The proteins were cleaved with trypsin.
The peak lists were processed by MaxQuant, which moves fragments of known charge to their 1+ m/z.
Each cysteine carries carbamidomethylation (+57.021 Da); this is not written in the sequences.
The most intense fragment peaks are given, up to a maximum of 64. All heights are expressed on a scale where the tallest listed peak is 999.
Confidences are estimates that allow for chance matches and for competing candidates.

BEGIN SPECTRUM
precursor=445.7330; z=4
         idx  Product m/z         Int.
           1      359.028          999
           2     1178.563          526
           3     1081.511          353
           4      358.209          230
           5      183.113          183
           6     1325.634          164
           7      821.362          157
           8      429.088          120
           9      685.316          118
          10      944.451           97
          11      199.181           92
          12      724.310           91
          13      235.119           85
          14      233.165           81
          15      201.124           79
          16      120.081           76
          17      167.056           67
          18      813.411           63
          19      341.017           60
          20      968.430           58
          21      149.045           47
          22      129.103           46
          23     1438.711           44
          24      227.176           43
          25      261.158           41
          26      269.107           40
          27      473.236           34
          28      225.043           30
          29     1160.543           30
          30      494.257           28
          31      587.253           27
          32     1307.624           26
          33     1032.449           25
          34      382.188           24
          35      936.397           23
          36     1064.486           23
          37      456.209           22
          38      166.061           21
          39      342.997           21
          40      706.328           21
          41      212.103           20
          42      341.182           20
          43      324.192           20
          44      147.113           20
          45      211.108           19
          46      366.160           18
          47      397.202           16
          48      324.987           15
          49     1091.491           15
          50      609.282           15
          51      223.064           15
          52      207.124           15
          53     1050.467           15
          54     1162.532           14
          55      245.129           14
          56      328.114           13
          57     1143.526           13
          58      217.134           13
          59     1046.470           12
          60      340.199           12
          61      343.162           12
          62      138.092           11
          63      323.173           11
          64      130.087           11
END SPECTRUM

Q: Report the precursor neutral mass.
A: 1778.903 Da = 4 × (m/z − 1.00728).

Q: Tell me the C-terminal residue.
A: Lysine, i.e. K.

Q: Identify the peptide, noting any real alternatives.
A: EVLLFPHMKPDDPNK, confident

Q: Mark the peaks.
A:
- Imm-F, 120.081
- y1-H2O, 129.103
- y1-NH3, 130.087
- y1, 147.113
- int(LL-CO), 199.181
- a2, 201.124
- int(PH-CO), 207.124
- b2-H2O, 211.108
- int(PN), 212.103
- int(FP-CO), 217.134
- int(LL), 227.176
- int(PH), 235.119
- int(FP), 245.129
- y2, 261.158
- int(HM), 269.107
- b3-H2O, 324.192
- int(PDD), 328.114
- y3-H2O, 340.199
- y3-NH3, 341.182
- y6^2, 343.162
- y3, 358.209
- int(PHM), 366.160
- int(FPH), 382.188
- int(HMK), 397.202
- y4-NH3, 456.209
- y4, 473.236
- int(PHMK), 494.257
- y6, 685.316
- y7, 813.411
- y8, 944.451
- y9-NH3, 1064.486
- y9, 1081.511
- y10-H2O, 1160.543
- y10, 1178.563
- y11-H2O, 1307.624
- y11, 1325.634
- y12, 1438.711

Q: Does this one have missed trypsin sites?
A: Zero missed sites.

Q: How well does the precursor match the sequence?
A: The theoretical m/z is 445.7329, which gives an error of +0.2 ppm.